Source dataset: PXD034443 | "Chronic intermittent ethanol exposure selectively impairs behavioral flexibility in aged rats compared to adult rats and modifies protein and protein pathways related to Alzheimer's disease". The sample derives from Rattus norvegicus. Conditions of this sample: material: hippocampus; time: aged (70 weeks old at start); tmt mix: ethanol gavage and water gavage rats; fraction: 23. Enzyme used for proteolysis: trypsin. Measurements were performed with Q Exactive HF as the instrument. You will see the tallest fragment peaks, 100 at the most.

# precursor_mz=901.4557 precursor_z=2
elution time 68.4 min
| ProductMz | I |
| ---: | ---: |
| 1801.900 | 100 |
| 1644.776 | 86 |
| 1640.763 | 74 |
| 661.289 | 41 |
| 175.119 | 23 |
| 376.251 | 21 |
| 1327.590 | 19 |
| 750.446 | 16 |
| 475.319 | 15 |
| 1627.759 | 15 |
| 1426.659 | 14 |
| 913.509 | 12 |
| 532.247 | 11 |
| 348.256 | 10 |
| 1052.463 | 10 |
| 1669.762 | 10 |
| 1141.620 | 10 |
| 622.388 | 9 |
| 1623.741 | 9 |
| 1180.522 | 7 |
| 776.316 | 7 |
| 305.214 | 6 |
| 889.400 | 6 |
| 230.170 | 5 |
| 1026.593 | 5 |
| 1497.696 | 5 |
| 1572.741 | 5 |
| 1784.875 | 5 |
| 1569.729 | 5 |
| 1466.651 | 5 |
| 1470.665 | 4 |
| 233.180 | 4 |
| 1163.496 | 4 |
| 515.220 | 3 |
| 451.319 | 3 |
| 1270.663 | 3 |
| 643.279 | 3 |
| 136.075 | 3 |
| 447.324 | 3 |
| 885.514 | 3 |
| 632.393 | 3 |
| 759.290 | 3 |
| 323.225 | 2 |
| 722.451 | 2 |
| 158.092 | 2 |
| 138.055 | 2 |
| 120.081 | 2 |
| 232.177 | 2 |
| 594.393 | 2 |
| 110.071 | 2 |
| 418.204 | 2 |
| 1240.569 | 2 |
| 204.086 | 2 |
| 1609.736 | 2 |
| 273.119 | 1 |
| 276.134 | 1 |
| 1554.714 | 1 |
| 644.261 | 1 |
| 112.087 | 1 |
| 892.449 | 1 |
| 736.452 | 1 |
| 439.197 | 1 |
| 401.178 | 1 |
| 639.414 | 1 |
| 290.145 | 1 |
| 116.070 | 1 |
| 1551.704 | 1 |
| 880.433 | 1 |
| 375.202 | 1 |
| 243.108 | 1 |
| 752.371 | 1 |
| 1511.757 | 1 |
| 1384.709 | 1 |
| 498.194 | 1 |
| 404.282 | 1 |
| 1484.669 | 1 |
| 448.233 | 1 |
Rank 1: (tmtpro)-AVFQYIDENQDR - firm
Mods: a TMTpro tag on the N-terminus | Elemental formula: C73[13C]7H121N19[15N]2O26 | Matched intensity: 60% | Bonds covered: 11 of 11 | From protein: Cytosolic non-specific dipeptidase (Cndp2, Q6Q0N1) | Organism: Rattus norvegicus
Annotated peaks:
y1 +R: 175.119
y2 +D: 290.145
y3 +Q: 418.204
y4 +N: 532.247
y5 +E: 661.289
y6 +D: 776.316
y7 +I: 889.400
y8 +Y: 1052.463
y9 +Q: 1180.522
y10 +F: 1327.590
y11 +V: 1426.659
b1 +(tmtpro)-A: 376.251
b2 +V: 475.319
b3 +F: 622.388
b4 +Q: 750.446
b5 +Y: 913.509
b6 +I: 1026.593
b7 +D: 1141.620
b8 +E: 1270.663
b9 +N: 1384.709
y1-NH3: 158.092
y2-NH3: 273.119
y3-NH3: 401.178
y4-NH3: 515.220
y5-H2O: 643.279
y5-NH3: 644.261
y6-NH3: 759.290
y9-NH3: 1163.496
a1: 348.256
a2: 447.324
a3: 594.393
a4: 722.451
a5: 885.514
prec-H2O^2+: 892.449
prec: 1801.900
internal NQ: 243.108
internal FQ: 276.134
internal VFQ: 375.202
internal FQY: 439.197
imm. R-NH3: 112.087
imm. F: 120.081
imm. Y: 136.075
intact tag: 305.214